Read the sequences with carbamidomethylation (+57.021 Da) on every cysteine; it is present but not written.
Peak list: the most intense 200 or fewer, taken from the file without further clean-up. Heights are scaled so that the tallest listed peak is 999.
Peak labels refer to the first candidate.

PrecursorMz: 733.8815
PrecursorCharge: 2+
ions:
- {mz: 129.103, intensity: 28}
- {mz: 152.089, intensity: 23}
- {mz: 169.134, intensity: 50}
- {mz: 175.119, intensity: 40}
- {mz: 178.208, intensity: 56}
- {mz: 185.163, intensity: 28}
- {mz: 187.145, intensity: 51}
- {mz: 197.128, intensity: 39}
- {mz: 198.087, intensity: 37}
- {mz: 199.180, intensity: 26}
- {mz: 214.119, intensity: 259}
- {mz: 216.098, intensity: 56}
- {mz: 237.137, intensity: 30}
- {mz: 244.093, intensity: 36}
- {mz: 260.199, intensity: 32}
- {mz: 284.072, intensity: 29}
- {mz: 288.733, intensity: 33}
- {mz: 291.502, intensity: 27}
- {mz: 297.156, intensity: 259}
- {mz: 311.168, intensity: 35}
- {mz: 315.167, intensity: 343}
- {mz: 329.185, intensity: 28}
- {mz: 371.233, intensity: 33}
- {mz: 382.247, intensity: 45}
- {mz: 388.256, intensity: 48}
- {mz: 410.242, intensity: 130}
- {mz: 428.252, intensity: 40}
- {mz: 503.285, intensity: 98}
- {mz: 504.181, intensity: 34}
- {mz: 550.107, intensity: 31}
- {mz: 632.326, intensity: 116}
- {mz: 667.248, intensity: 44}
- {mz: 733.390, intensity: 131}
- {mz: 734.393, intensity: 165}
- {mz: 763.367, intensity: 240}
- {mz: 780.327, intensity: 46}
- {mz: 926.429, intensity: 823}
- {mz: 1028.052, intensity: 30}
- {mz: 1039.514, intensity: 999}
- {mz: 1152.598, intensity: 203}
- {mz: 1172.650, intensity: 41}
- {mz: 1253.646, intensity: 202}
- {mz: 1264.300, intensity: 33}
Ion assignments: 129.103 is y1-H2O | 198.087 is internal NT-H2O | 214.119 is b2 | 216.098 is internal NT | 244.093 is internal DQ | 260.199 is y2 | 297.156 is b3-H2O | 315.167 is b3 | 371.233 is y3-NH3 | 388.256 is y3 | 410.242 is b4-H2O | 428.252 is b4 | 503.285 is y4 | 632.326 is y5 | 763.367 is y6 | 926.429 is y7 | 1039.514 is y8 | 1152.598 is y9 | 1253.646 is y10
Interpretation: VNTIIYMEDQLK (99%)
Mods: none
Theoretical neutral mass: 1465.7487 Da
Share of listed intensity explained: 78%
Backbone bonds with an ion: 9 of 11
Protein match: long-chain-fatty-acid--CoA ligase (LOC113493061, A0A7E5VEC6)
Location: 236-247
Organism: Trichoplusia ni
Precursor neutral mass: 1465.748 Da

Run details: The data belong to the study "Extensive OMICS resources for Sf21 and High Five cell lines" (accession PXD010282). The study's record names Spodoptera frugiperda and Trichoplusia ni. Sample details: strain: High Five; material: cells; extract: tryptic peptides, high pH reversed-phase prefractionated; method: MaxQuant Andromeda peak list, HCD FTMS. Proteins were cut into peptides with trypsin. Fragments with a clear isotope pattern were recalculated as singly charged ions.